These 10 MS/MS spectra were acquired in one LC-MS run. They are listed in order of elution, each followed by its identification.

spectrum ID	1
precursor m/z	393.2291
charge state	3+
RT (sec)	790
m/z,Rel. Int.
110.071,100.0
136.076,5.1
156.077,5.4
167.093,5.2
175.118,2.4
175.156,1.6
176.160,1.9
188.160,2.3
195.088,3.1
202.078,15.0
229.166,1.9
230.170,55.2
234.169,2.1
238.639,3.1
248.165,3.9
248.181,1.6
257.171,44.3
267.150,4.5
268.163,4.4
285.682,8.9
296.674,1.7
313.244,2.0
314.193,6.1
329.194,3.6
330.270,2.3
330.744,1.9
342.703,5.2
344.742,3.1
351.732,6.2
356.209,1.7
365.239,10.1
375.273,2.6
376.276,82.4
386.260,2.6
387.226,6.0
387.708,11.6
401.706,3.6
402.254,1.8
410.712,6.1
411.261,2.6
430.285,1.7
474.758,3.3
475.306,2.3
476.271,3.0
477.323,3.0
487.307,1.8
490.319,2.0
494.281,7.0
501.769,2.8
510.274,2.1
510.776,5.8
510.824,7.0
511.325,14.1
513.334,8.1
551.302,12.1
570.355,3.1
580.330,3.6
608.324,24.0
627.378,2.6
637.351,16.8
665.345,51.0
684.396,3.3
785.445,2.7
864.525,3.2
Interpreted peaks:
- y1 +K(tmt), 376.276
- y2 +H, 513.334
- y2++, 257.171
- y3 +G, 570.355
- y3++, 285.682
- y4 +G, 627.378
- y4++, 314.193
- y5 +G, 684.396
- y5++, 342.703
- y6 +T, 785.445
- b2 +(tmt)-YT, 494.281
- b3 +G, 551.302
- b4 +G, 608.324
- b5 +G, 665.345
- b6++ +H, 401.706
- b2-H2O, 476.271
- a1, 365.239
- a4, 580.330
- a5, 637.351
- p-H2O+++, 387.226
- internal GH-CO, 167.093
- internal GH, 195.088
- Imm-H, 110.071
- Imm-Y, 136.076
- tag ion, 230.170
Matches: {"(tmt)-YTGGGHK(tmt)": "confident"}
Calculated mass: 1176.6657 Da
Precursor mass error: -0.2 ppm
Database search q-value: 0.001
Order not shown by the fragments: none

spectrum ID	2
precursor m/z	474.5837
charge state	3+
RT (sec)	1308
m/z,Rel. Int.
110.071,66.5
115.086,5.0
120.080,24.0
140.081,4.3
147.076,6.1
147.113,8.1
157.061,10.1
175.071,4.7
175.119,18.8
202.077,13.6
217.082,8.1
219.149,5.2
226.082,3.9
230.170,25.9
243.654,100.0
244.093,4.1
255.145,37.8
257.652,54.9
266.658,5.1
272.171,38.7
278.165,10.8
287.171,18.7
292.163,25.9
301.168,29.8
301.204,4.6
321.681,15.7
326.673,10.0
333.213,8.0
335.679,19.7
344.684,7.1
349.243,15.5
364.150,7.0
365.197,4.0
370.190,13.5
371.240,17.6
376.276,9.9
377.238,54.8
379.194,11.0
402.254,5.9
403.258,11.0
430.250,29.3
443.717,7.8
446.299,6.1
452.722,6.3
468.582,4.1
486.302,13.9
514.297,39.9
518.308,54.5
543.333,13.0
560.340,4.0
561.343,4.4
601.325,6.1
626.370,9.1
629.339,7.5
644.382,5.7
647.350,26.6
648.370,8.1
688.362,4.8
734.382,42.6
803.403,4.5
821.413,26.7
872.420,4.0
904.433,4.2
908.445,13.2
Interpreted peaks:
- y1 +R, 175.119
- y2 +P, 272.171
- y3 +V, 371.240
- y4 +F, 518.308
- y5 +E, 647.350
- y6 +S, 734.382
- y7 +S, 821.413
- y8 +S, 908.445
- b1 +(tmt)-F, 377.238
- b2 +H, 514.297
- b2++, 257.652
- b3 +S, 601.325
- b3++, 301.168
- b4 +S, 688.362
- b4++, 344.684
- b6 +SE, 904.433
- b6++, 452.722
- y2-NH3, 255.145
- y5-H2O, 629.339
- y7-H2O, 803.403
- b3-H2O++, 292.163
- b4-H2O++, 335.679
- b5-H2O++, 379.194
- b6-H2O++, 443.717
- a1, 349.243
- a2, 486.302
- p-H2O+++, 468.582
- internal SS-CO, 147.076
- internal SS-H2O, 157.061
- internal SS, 175.071
- internal SE, 217.082
- internal SEF, 364.150
- Imm-H, 110.071
- Imm-F, 120.080
- tag ion, 230.170
Matches: {"(tmt)-FHSSSEFVPR": "confident"}
Calculated mass: 1420.7302 Da
Precursor mass error: -0.7 ppm
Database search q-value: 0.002
Order not shown by the fragments: none

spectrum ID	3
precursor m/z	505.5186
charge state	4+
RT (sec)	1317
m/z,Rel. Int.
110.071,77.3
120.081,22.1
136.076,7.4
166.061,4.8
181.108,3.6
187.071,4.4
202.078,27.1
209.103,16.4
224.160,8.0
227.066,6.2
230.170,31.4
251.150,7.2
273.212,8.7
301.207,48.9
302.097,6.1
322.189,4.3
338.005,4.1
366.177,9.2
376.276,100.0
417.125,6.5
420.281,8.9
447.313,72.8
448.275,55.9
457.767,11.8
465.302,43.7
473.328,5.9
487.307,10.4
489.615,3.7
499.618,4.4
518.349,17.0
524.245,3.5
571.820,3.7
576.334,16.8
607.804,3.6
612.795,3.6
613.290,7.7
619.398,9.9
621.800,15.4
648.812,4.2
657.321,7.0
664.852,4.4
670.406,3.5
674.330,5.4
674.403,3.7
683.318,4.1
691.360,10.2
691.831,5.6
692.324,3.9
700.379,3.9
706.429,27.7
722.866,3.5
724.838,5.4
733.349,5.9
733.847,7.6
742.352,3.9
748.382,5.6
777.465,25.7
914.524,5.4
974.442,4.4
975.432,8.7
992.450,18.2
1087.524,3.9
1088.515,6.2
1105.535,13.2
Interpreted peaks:
- y1 +K(tmt), 376.276
- y2 +A, 447.313
- y2++, 224.160
- y3 +A, 518.349
- y4 +T, 619.398
- y5 +S, 706.429
- y6 +A, 777.465
- y7 +H, 914.524
- y7++, 457.767
- y9++ +DI, 571.820
- y11++ +GE, 664.852
- b1 +(tmt)-A, 301.207
- b2 +F, 448.275
- b3 +Q, 576.334
- b4 +D, 691.360
- b5 +G, 748.382
- b7 +ED, 992.450
- b8 +I, 1105.535
- b9++ +H, 621.800
- b10++ +A, 657.321
- b4-NH3, 674.330
- b7-H2O, 974.442
- b7-NH3, 975.432
- b8-H2O, 1087.524
- b8-NH3, 1088.515
- b9-H2O++, 612.795
- b9-NH3++, 613.290
- b10-NH3++, 648.812
- b11-H2O++, 691.831
- b11-NH3++, 692.324
- b12-H2O++, 742.352
- a1, 273.212
- a2, 420.281
- internal HA-CO, 181.108
- internal GE, 187.071
- internal HA, 209.103
- internal IH, 251.150
- internal DGE, 302.097
- internal IHA, 322.189
- internal DIH, 366.177
- internal DGED, 417.125
- Imm-H, 110.071
- Imm-F, 120.081
- tag ion, 230.170
Matches: {"(tmt)-AFQDGEDIHASTAAK(tmt)": "confident"}
Calculated mass: 2018.0475 Da
Precursor mass error: -1.1 ppm
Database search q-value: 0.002
Order not shown by the fragments: none

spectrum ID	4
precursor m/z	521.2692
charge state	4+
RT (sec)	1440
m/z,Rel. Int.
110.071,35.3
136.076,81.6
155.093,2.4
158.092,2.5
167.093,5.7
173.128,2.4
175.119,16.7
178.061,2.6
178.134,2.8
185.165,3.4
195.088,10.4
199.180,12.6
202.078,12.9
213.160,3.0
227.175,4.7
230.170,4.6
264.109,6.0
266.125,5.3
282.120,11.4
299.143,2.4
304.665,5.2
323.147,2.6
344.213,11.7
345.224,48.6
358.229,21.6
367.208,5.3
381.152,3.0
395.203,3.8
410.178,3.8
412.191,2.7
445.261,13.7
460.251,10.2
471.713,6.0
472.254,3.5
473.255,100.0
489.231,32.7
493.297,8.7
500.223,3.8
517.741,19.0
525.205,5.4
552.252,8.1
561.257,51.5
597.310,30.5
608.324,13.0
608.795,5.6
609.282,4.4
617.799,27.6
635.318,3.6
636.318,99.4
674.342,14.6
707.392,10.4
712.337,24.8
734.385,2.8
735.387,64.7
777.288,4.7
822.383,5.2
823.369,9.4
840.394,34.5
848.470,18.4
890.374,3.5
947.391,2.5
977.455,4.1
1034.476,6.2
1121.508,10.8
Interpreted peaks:
- y1 +R, 175.119
- y3 +GI, 345.224
- y4 +D, 460.251
- y5 +H, 597.310
- y6 +D, 712.337
- y7 +Q, 840.394
- y8 +H, 977.455
- y8++, 489.231
- y9 +G, 1034.476
- y9++, 517.741
- y10 +S, 1121.508
- y10++, 561.257
- y11++ +L, 617.799
- y12++ +L, 674.342
- b1 +(tmt)-N, 344.213
- b2 +E, 473.255
- b3 +Y, 636.318
- b4 +V, 735.387
- b5 +L, 848.470
- y1-NH3, 158.092
- y7-H2O, 822.383
- y7-NH3, 823.369
- y7-NH3++, 412.191
- y10-H2O++, 552.252
- y11-H2O++, 608.795
- y11-NH3++, 609.282
- a2, 445.261
- a3, 608.324
- a4, 707.392
- internal GH-CO, 167.093
- internal VL-CO, 185.165
- internal GH, 195.088
- internal LL-CO, 199.180
- internal VL, 213.160
- internal LL, 227.175
- internal SGH-H2O, 264.109
- internal HQ, 266.125
- internal SGH, 282.120
- internal GHQ, 323.147
- internal HQD, 381.152
- internal LSGH, 395.203
- internal SGHQ, 410.178
- Imm-H, 110.071
- Imm-Y, 136.076
- tag ion, 230.170
Matches: {"(tmt)-NEYVLLSGHQDHDGIR": "confident"}
Calculated mass: 2081.0493 Da
Precursor mass error: -0.8 ppm
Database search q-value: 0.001
Order not shown by the fragments: G14-I15

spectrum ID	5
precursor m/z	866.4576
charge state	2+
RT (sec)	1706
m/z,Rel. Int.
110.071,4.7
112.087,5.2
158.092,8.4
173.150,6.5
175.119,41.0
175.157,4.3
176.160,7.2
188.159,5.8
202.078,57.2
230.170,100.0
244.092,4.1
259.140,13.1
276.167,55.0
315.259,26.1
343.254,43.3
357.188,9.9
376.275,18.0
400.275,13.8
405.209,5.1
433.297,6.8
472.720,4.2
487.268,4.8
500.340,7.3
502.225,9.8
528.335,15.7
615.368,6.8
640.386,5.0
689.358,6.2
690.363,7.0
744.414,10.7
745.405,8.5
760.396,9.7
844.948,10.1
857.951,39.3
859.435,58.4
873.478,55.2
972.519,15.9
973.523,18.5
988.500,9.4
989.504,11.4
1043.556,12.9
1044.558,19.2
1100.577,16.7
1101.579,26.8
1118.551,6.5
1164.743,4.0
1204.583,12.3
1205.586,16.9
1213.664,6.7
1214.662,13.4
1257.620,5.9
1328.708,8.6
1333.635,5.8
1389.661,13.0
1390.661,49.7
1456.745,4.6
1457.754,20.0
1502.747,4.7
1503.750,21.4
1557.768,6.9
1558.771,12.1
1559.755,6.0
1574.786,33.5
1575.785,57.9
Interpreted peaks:
- y1 +R, 175.119
- y2 +T, 276.167
- y3 +E, 405.209
- y6 +GLN, 689.358
- y7 +A, 760.396
- y8 +L, 873.478
- y9 +D, 988.500
- y11 +SE, 1204.583
- y13 +GQ, 1389.661
- b1 +(tmt)-L, 343.254
- b2 +G, 400.275
- b3 +Q, 528.335
- b4 +S, 615.368
- b5 +E, 744.414
- b6 +D, 859.435
- b7 +L, 972.519
- b8 +A, 1043.556
- b9 +G, 1100.577
- b10 +L, 1213.664
- b12 +NE, 1456.745
- y1-NH3, 158.092
- y2-NH3, 259.140
- y4-NH3, 502.225
- a1, 315.259
- a3, 500.340
- p-NH3++, 857.951
- internal NE, 244.092
- Imm-R-NH3, 112.087
- tag ion, 230.170
- b7 iso1, 973.523
- y9 iso1, 989.504
- y11 iso1, 1205.586
Matches: {"(tmt)-LGQSEDLAGLNETR": "confident"}
Calculated mass: 1730.9002 Da
Precursor mass error: +0.3 ppm
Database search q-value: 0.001
Order not shown by the fragments: none

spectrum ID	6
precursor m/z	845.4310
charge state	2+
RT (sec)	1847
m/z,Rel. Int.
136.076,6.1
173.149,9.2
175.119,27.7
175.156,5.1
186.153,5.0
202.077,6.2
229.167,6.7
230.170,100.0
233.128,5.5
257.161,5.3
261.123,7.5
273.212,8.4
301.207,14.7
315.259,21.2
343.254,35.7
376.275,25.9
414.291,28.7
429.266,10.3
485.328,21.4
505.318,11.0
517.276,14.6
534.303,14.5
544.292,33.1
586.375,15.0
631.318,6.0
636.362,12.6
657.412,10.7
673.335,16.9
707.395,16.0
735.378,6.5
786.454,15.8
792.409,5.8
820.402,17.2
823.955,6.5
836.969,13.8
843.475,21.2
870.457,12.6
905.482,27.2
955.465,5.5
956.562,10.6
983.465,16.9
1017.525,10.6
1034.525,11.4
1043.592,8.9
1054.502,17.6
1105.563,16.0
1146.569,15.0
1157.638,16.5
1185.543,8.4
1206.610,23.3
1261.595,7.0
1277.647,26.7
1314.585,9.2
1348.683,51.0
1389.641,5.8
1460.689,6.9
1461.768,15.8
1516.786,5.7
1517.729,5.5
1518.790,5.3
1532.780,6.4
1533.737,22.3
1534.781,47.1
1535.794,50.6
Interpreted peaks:
- y1 +K(tmt), 376.275
- y2 +E, 505.318
- y3 +M, 636.362
- y4 +A, 707.395
- y5 +Y, 870.457
- y6 +F, 1017.525
- y7 +E, 1146.569
- y8 +D, 1261.595
- b1 +(tmt)-A, 301.207
- b2 +Q, 429.266
- b3 +D, 544.292
- b4 +E, 673.335
- b5 +F, 820.402
- b6 +Y, 983.465
- b7 +A, 1054.502
- b8 +M, 1185.543
- b9 +E, 1314.585
- a1, 273.212
- a5, 792.409
- a6, 955.465
- Imm-Y, 136.076
- tag ion, 230.170
Matches: {"(tmt)-AQDEFYAMEK(tmt)": "confident"}
Calculated mass: 1688.8486 Da
Precursor mass error: -0.7 ppm
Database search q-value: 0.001
Order not shown by the fragments: none

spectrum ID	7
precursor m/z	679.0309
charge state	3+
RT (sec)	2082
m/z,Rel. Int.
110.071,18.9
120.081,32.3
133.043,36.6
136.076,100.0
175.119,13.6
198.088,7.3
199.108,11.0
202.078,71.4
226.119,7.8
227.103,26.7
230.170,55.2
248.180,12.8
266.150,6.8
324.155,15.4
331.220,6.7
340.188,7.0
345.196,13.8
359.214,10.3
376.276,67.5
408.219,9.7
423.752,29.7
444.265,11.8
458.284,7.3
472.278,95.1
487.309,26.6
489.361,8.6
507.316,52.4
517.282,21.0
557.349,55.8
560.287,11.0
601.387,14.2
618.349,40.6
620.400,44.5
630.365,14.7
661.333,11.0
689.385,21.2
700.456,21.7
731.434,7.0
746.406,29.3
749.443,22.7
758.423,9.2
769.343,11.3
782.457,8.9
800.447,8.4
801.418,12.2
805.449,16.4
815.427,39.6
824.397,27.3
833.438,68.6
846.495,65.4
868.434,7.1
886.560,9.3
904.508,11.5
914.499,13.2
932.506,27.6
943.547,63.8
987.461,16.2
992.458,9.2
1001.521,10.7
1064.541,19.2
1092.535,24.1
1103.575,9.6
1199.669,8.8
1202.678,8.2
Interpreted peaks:
- y1 +K(tmt), 376.276
- y2 +M, 507.316
- y3 +I, 620.400
- y4 +E, 749.443
- y5 +P, 846.495
- y5++, 423.752
- y6 +P, 943.547
- y6++, 472.278
- y7 +C(cam), 1103.575
- b1 +(tmt)-T, 331.220
- b3 +GV, 487.309
- b4 +M, 618.349
- b5 +A, 689.385
- b6 +G, 746.406
- b7 +S, 833.438
- b8 +V, 932.506
- b9 +C(cam), 1092.535
- y4-H2O, 731.434
- b7-H2O, 815.427
- b8-H2O, 914.499
- a7, 805.449
- a8, 904.508
- a9, 1064.541
- internal PE-CO, 199.108
- internal PE, 227.103
- internal PPE, 324.155
- internal PEI, 340.188
- Imm-C(cam), 133.043
- tag ion, 230.170
Matches: {"(tmt)-TGVMAGSVC(cam)PPEIMK(tmt)": "confident"}
Calculated mass: 2034.0718 Da
Precursor mass error: -0.4 ppm
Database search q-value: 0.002
Order not shown by the fragments: G2-V3

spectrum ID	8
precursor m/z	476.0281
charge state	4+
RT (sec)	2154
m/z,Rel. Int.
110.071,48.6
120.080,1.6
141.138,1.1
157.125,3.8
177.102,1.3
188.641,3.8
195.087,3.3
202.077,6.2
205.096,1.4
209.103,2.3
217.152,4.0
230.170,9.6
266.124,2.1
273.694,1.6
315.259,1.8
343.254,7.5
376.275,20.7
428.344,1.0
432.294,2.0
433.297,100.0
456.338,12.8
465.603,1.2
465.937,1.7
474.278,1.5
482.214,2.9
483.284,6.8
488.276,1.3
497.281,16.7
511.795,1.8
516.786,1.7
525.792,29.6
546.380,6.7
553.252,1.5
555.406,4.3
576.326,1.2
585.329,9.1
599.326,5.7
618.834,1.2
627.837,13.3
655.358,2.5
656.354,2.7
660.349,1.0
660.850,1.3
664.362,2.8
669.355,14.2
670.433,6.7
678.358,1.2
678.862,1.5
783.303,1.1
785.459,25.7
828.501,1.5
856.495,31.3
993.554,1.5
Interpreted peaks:
- y1 +K(tmt), 376.275
- y1++, 188.641
- y2 +G, 433.297
- y2++, 217.152
- y3 +L, 546.380
- y3++, 273.694
- b1 +(tmt)-L, 343.254
- b2 +L, 456.338
- b3 +V, 555.406
- b4 +D, 670.433
- b5 +D, 785.459
- b6 +A, 856.495
- b7 +H, 993.554
- b7++, 497.281
- b8++ +G, 525.792
- b9++ +F, 599.326
- b10++ +G, 627.837
- b11++ +T, 678.358
- b7-H2O++, 488.276
- b8-H2O++, 516.786
- b10-H2O++, 618.834
- b11-H2O++, 669.355
- a1, 315.259
- a2, 428.344
- a6, 828.501
- internal GF-CO, 177.102
- internal HG, 195.087
- internal GF, 205.096
- internal AH, 209.103
- internal AHG, 266.124
- Imm-H, 110.071
- Imm-F, 120.080
- tag ion, 230.170
- b11++ iso1, 678.862
Matches: {"(tmt)-LLVDDAHGFGTLGK(tmt)": "confident"}
Calculated mass: 1900.0824 Da
Precursor mass error: +0.5 ppm
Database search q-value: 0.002
Order not shown by the fragments: none

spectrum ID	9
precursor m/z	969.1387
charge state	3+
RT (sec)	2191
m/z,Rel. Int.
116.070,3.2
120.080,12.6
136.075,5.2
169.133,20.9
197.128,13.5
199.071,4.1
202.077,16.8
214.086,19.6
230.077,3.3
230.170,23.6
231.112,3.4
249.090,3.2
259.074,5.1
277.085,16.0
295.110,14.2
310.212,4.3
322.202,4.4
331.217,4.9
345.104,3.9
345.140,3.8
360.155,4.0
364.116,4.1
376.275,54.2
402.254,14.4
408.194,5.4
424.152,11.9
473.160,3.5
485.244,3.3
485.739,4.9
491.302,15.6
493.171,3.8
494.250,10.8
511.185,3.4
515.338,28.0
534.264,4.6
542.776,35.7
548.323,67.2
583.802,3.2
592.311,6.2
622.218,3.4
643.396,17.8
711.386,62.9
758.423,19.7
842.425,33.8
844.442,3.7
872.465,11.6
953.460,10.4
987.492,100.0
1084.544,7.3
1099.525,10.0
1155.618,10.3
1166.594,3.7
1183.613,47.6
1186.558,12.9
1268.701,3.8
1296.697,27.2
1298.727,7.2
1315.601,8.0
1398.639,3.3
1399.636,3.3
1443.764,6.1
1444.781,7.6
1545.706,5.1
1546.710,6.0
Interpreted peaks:
- y1 +K(tmt), 376.275
- y2 +D, 491.302
- y3 +G, 548.323
- y4 +Y, 711.386
- y5 +M, 842.425
- y7 +EQ, 1099.525
- y8 +S, 1186.558
- y9 +E, 1315.601
- b1 +(tmt)-T, 331.217
- b2 +A, 402.254
- b3 +I, 515.338
- b4 +Q, 643.396
- b5 +D, 758.423
- b6 +N, 872.465
- b7 +D, 987.492
- b8 +P, 1084.544
- b9 +V, 1183.613
- b10 +I, 1296.697
- b11 +F, 1443.764
- y6-NH3, 953.460
- y10-CH4SO, 1398.639
- y11-CH4SO, 1545.706
- b9-NH3, 1166.594
- a9, 1155.618
- a10, 1268.701
- internal PV-CO, 169.133
- internal PV, 197.128
- internal DN, 230.077
- internal M(ox)E-CO, 249.090
- internal M(ox)E-H2O, 259.074
- internal M(ox)E, 277.085
- internal FM(ox), 295.110
- internal PVI, 310.212
- internal DND, 345.104
- internal SEQ, 345.140
- internal M(ox)ES, 364.116
- internal IFM(ox), 408.194
- internal FM(ox)E, 424.152
- internal QDND, 473.160
- internal FM(ox)ES, 511.185
- Imm-F, 120.080
- Imm-Y, 136.075
- tag ion, 230.170
- y10-CH4SO iso1, 1399.636
- y11-CH4SO iso1, 1546.710
Matches: {"(tmt)-TAIQDNDPVIFM(ox)ESEQMYGDK(tmt)": "confident"}
Calculated mass: 2904.3927 Da
Precursor mass error: +0.5 ppm
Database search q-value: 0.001
Order not shown by the fragments: E15-Q16

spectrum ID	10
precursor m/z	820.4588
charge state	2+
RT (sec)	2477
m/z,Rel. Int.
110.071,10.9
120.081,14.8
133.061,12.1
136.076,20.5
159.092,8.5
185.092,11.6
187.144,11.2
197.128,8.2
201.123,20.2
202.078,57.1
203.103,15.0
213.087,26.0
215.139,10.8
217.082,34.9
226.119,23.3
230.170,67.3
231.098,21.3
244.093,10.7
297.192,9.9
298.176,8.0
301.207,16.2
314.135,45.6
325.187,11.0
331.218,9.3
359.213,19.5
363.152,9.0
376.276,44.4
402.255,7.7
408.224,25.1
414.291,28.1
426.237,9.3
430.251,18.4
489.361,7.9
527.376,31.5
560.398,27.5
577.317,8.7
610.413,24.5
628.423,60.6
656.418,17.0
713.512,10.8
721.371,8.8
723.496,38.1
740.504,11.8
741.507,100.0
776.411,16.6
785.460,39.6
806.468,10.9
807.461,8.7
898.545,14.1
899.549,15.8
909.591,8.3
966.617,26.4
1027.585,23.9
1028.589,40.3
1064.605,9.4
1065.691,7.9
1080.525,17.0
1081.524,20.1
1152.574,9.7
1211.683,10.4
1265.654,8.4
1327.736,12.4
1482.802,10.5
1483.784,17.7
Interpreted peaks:
- y1 +K(tmt), 376.276
- y2 +I, 489.361
- y3 +A, 560.398
- y5 +MD, 806.468
- b1 +(tmt)-E, 359.213
- b2 +A, 430.251
- b3 +F, 577.317
- b5 +GS, 721.371
- b8 +IMD, 1080.525
- a1, 331.218
- a2, 402.255
- Imm-F, 120.081
- tag ion, 230.170
- b8 iso1, 1081.524
Matches: {"(tmt)-EAFGSIMDAIK(tmt)": "fairly confident"}
Calculated mass: 1638.9057 Da
Precursor mass error: -1.6 ppm
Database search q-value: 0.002
Order not shown by the fragments: G4-S5, M7-D8

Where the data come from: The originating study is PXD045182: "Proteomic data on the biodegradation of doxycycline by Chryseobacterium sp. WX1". Sampled organism(s): Chryseobacterium sp. P567. Sample details: strain: WX1; material: cells; time: 24 h; medium: doxycycline degradation medium. Peptides were produced with trypsin as the protease. Instrument: Orbitrap Exploris 480 (fragmentation by HCD).